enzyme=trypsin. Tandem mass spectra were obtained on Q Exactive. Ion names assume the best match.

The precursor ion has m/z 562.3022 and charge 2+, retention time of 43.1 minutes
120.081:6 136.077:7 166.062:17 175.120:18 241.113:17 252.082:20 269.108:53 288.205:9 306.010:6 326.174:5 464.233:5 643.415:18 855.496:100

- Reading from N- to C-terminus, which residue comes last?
  Arginine, R.

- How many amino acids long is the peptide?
  Number of residues: 9.

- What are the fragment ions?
  y1 +R = 175.12; y2 +L = 288.21; y5 +IIE = 643.42; y7 +PD = 855.50; b2 +MH = 269.11; a2 = 241.11; int PDI = 326.17

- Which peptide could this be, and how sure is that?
  MHPDIIELR (high, 99%)

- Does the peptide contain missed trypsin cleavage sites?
  None.

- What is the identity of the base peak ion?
  At m/z 855.496 the ion is y7, which denotes the last 7 residues (PDIIELR), charge 1+.

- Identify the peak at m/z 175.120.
  The annotation at m/z 175.120 is y1, which stands for the last residue (R), charge 1+.